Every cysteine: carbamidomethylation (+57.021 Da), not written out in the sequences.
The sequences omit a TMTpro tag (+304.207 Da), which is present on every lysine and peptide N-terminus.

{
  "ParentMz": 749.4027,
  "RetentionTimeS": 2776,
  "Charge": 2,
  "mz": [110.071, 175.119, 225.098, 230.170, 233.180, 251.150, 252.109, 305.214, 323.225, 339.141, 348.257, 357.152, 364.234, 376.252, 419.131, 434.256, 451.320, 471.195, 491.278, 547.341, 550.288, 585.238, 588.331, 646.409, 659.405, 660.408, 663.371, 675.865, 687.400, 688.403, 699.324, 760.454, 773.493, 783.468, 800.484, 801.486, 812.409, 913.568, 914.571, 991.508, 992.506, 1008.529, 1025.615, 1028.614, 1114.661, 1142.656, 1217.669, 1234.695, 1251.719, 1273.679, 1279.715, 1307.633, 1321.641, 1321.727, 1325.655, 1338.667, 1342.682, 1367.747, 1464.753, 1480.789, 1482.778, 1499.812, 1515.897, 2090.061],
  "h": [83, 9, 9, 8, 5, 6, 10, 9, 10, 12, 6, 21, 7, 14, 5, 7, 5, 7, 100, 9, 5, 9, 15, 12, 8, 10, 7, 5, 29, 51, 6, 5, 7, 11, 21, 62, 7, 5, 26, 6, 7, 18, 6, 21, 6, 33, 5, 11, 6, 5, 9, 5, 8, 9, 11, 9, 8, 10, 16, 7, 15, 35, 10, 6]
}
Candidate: ADPVLLNNHSN, secure, 99%
Mods: only the fixed ones
Molecular formula: C58[13C]7H105N17[15N]2O21
Theoretical neutral mass: 1496.7908 Da
Share of listed intensity explained: 36%
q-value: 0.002
Source protein: Cell cycle exit and neuronal differentiation protein 1 (Cend1, Q5FVI4)
Position in protein: 67-77
Organism: Rattus norvegicus
Cleavage: one end was not made by the enzyme
Stretches of unproven order: H9-N11
Ion assignments: y3 (357.152), y4 (471.195), y5 (585.238), b1 (376.252), b2 (491.278), b3 (588.331), b4 (687.400), b5 (800.484), b6 (913.568), y3-H2O (339.141), a1 (348.257), a4 (659.405), immonium H (110.071), whole tag (305.214)

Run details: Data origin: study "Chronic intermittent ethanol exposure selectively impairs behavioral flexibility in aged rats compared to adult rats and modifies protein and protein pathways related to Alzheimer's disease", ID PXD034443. Organism(s): Rattus norvegicus. Sample details: material: hippocampus; time: aged (70 weeks old at start); tmt mix: ethanol gavage and water gavage rats; fraction: 19. Protein digestion was performed with trypsin. Run on Q Exactive HF.